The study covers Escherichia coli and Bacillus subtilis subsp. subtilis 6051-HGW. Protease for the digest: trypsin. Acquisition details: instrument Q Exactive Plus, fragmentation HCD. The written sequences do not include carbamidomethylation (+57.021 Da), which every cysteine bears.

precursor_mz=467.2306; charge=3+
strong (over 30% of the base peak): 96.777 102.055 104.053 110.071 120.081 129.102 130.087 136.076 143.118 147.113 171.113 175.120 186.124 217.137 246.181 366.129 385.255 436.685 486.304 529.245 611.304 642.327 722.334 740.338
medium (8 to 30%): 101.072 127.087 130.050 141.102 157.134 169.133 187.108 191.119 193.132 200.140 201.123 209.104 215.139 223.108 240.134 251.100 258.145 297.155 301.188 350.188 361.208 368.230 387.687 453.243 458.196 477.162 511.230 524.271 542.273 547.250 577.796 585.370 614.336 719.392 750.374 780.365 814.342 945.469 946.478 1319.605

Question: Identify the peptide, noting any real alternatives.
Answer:
- EKMTGLESYDVK (confident)

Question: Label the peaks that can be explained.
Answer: 102.06 -> a1, 104.05 -> immonium M, 129.10 -> y1-H2O, 130.09 -> y1-NH3, 136.08 -> immonium Y, 143.12 -> internal GL-CO, 147.11 -> y1, 171.11 -> internal GL, 223.11 -> internal SY-CO, 240.13 -> b2-H2O, 246.18 -> y2, 251.10 -> internal SY, 258.15 -> b2, 361.21 -> y3, 366.13 -> internal SYD, 524.27 -> y4, 529.25 -> b5-H2O, 547.25 -> b5, 611.30 -> y5, 642.33 -> b6-H2O, 722.33 -> y6-H2O